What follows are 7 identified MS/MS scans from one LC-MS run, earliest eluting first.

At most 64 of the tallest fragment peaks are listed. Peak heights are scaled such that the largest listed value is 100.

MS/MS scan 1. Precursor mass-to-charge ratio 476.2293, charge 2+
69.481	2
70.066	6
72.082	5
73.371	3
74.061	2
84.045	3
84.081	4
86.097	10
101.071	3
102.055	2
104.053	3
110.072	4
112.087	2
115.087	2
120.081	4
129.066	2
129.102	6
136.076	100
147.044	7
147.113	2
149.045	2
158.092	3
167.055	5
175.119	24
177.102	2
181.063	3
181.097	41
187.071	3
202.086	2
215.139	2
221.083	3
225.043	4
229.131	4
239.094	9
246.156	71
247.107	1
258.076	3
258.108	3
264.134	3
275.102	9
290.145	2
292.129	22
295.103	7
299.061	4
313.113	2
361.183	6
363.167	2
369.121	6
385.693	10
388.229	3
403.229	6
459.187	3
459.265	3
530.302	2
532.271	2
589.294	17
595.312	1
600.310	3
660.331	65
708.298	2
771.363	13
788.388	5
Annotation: 84.045 [imm(E-H2O)], 86.097 [imm(L/I)], 101.071 [imm(Q)], 102.055 [imm(E)], 112.087 [imm(R-NH3)], 129.066 [internal-AG], 136.076 [imm(Y)], 158.092 [y1-NH3], 175.119 [y1], 187.071 [internal-GE], 258.108 [internal-AGE], 264.134 [a2], 275.102 [b2-NH3], 290.145 [y2], 292.129 [b2], 363.167 [b3], 385.693 [y7-H2O²⁺], 403.229 [y3], 532.271 [y4], 589.294 [y5], 660.331 [y6], 771.363 [y7-NH3], 788.388 [y7]
Putative peptide: YQAGELDR, very high

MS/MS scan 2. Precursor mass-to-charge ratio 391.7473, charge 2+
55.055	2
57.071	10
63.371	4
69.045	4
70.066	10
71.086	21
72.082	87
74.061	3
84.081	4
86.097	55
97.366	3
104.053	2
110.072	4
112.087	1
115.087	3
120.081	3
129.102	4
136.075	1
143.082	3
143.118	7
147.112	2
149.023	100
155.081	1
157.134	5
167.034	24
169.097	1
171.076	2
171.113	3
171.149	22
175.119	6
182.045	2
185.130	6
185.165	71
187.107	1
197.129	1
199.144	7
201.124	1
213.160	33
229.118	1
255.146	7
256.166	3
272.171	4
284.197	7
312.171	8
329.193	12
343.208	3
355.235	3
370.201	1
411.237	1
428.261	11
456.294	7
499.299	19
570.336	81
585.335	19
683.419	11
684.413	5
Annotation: 70.066 [imm(P)], 72.082 [imm(V)], 86.097 [imm(L/I)], 112.087 [imm(R-NH3)], 115.087 [internal-AA-CO], 143.082 [internal-AA], 143.118 [internal-AV-CO], 155.081 [internal-GP], 157.134 [internal-LA-CO], 171.113 [internal-AV], 175.119 [y1], 185.130 [internal-LA], 185.165 [a2], 213.160 [b2], 255.146 [y2-NH3], 256.166 [internal-LAA], 272.171 [y2], 284.197 [b3], 329.193 [y3], 355.235 [b4], 411.237 [y4-NH3], 428.261 [y4], 499.299 [y5], 570.336 [y6], 683.419 [y7]
Putative peptide: VLAAVGPR, very high

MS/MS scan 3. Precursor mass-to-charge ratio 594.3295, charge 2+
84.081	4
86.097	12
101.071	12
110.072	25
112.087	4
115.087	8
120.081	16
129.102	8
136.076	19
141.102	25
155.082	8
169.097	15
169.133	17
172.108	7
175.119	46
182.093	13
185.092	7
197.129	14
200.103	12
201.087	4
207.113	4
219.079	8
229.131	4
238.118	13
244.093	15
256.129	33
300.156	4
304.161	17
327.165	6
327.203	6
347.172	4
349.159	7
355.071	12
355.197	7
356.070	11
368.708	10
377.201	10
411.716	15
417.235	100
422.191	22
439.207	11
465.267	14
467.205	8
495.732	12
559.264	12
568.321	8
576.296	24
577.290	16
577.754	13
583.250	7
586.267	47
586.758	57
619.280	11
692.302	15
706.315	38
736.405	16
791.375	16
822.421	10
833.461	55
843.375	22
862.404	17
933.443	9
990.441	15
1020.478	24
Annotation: 101.071 [imm(Q)], 112.087 [imm(R-NH3)], 175.119 [y1], 238.118 [b3-H2O], 256.129 [b3], 327.203 [a4], 355.197 [b4], 368.708 [y7²⁺], 417.235 [y8²⁺], 568.321 [y5], 736.405 [y7], 833.461 [y8]
Putative peptide: SAPVPPAPAQPR, high
Probably co-isolated: QAFHSWEER, 2+, precursor 595.27. Ions: 200.103 [b2], 304.161 [y2], 347.172 [b3], 619.280 [y4], 706.315 [y5], 843.375 [y6], 990.441 [y7]

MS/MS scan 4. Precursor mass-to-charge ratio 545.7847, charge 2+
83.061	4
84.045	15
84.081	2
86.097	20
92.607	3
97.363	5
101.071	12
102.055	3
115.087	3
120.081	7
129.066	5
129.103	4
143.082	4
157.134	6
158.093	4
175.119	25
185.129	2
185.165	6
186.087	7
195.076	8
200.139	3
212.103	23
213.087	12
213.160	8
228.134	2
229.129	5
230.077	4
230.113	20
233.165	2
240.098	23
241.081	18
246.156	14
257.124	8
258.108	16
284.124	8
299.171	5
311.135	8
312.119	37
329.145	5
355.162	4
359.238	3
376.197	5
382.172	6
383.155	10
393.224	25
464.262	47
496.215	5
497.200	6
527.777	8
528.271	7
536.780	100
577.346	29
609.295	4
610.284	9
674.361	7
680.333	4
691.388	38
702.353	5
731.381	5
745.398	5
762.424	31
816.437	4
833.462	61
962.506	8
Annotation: 84.045 [imm(E-H2O)], 86.097 [imm(L/I)], 101.071 [a1], 102.055 [imm(E)], 115.087 [internal-AA-CO], 120.081 [imm(F)], 143.082 [internal-AA], 157.134 [internal-LA-CO], 158.093 [y1-NH3], 175.119 [y1], 185.129 [internal-LA], 186.087 [internal-AN], 200.139 [internal-NL-CO], 228.134 [internal-NL], 229.129 [y2-NH3], 230.113 [a2], 240.098 [b2-H2O], 241.081 [b2-NH3], 246.156 [y2], 257.124 [internal-AAN], 258.108 [b2], 299.171 [internal-ANL], 311.135 [b3-H2O], 312.119 [b3-NH3], 329.145 [b3], 376.197 [y3-NH3], 382.172 [b4-H2O], 383.155 [b4-NH3], 393.224 [y3], 464.262 [y4], 496.215 [b5-H2O], 497.200 [b5-NH3], 536.780 [parent-H2O²⁺], 577.346 [y5], 609.295 [b6-H2O], 610.284 [b6-NH3], 674.361 [y6-NH3], 680.333 [b7-H2O], 691.388 [y6], 745.398 [y7-NH3], 762.424 [y7], 816.437 [y8-NH3], 833.462 [y8], 962.506 [y9]
Putative peptide: QEAANLAFAR, very high

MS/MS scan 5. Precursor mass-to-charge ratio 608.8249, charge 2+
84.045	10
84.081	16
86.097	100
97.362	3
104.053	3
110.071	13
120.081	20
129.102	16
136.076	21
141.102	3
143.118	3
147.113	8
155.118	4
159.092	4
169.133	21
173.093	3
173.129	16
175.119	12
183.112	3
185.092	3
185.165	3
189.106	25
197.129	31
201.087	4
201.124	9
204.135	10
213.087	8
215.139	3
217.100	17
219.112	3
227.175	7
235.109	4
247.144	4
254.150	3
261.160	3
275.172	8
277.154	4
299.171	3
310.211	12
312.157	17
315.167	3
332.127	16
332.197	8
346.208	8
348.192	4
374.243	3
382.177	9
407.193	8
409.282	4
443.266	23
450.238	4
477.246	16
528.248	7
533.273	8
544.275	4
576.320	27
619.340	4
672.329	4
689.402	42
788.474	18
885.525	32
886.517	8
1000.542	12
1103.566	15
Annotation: 84.081 [imm(K-NH3)], 86.097 [imm(L/I)], 104.053 [imm(M)], 129.102 [y1-H2O], 147.113 [y1], 169.133 [internal-PV-CO], 185.092 [internal-DP-CO], 189.106 [a2], 197.129 [internal-PV], 204.135 [y2], 213.087 [internal-DP], 217.100 [b2], 275.172 [y3], 310.211 [internal-PVI], 312.157 [internal-DPV], 332.127 [b3], 346.208 [y4], 409.282 [internal-PVIV], 443.266 [y9²⁺], 477.246 [y5], 528.248 [b5], 576.320 [y6], 689.402 [y7], 788.474 [y8], 885.525 [y9], 1000.542 [y10], 1103.566 [y11]
Putative peptide: LCDPVIVMAAGK, high

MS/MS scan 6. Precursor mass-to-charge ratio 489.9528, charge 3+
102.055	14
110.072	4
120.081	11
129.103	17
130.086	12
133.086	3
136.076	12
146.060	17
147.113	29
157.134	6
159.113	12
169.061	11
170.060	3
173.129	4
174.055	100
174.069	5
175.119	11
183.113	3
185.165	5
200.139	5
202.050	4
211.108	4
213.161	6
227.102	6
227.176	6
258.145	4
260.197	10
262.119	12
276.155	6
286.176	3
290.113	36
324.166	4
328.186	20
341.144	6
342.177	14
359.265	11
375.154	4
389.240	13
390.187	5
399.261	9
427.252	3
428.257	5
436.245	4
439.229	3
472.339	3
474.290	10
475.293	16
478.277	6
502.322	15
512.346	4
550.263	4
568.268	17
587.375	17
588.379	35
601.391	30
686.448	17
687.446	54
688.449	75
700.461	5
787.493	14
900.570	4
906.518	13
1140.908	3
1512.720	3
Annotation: 102.055 [imm(E)], 129.103 [y1-H2O], 130.086 [y1-NH3], 147.113 [y1], 200.139 [a2], 211.108 [b2-NH3], 258.145 [y2-H2O], 276.155 [y2], 286.176 [internal-SVV], 324.166 [b3-H2O], 341.144 [internal-NPE], 342.177 [b3], 389.240 [y3], 399.261 [internal-LSVV], 439.229 [b4], 502.322 [y4], 550.263 [b5-H2O], 568.268 [b5], 601.391 [y5], 700.461 [y6], 787.493 [y7], 900.570 [y8]
Putative peptide: QVNPELSVVLLEK, very high

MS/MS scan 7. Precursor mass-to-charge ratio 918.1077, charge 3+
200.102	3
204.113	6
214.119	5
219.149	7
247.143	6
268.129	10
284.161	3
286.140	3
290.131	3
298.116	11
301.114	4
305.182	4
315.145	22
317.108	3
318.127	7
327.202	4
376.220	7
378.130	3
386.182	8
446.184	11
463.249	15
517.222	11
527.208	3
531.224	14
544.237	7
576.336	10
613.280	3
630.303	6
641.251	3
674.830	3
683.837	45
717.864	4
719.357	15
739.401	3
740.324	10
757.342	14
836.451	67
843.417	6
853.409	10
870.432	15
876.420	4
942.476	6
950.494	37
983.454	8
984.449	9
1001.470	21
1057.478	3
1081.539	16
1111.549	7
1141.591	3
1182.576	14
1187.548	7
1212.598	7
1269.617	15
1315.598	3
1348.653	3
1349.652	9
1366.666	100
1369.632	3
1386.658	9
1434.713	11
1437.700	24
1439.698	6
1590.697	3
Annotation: 200.102 [internal-QA], 214.119 [internal-VN], 268.129 [internal-PST-H2O], 286.140 [internal-PST], 290.131 [internal-MW-CO], 301.114 [internal-DGQ], 305.182 [y3], 315.145 [internal-WQ], 317.108 [b4], 318.127 [internal-MW], 327.202 [internal-NVI], 376.220 [y4], 386.182 [internal-WQA], 446.184 [internal-MWQ], 463.249 [y5], 517.222 [internal-MWQA], 527.208 [b6-NH3], 531.224 [internal-PSTMN], 544.237 [b6], 576.336 [y6], 641.251 [b7-NH3], 674.830 [y13-H2O²⁺], 683.837 [y13²⁺], 719.357 [y14²⁺], 739.401 [y7], 740.324 [b8-NH3], 757.342 [b8], 836.451 [y8], 853.409 [b9-NH3], 870.432 [b9], 876.420 [y16²⁺], 950.494 [y9], 983.454 [b10-H2O], 984.449 [b10-NH3], 1001.470 [b10], 1081.539 [y10], 1182.576 [y11], 1187.548 [b11], 1269.617 [y12], 1315.598 [b12], 1348.653 [y13-H2O], 1349.652 [y13-NH3], 1366.666 [y13], 1369.632 [b13-NH3], 1386.658 [b13], 1437.700 [y14]
Putative peptide: GSDGQVNVIMWQAPSTMNPYLSAGTK, very high

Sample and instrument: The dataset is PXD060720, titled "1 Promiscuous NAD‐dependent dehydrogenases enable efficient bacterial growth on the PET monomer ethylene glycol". This sample is of Paracoccus denitrificans SD1 origin. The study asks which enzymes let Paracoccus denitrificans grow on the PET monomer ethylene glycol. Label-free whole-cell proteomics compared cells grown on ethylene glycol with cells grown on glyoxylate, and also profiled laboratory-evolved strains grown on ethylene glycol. Experimental condition: material: cells. Enzymatic digestion was performed using trypsin. Acquisition: HCD on Orbitrap Exploris 480.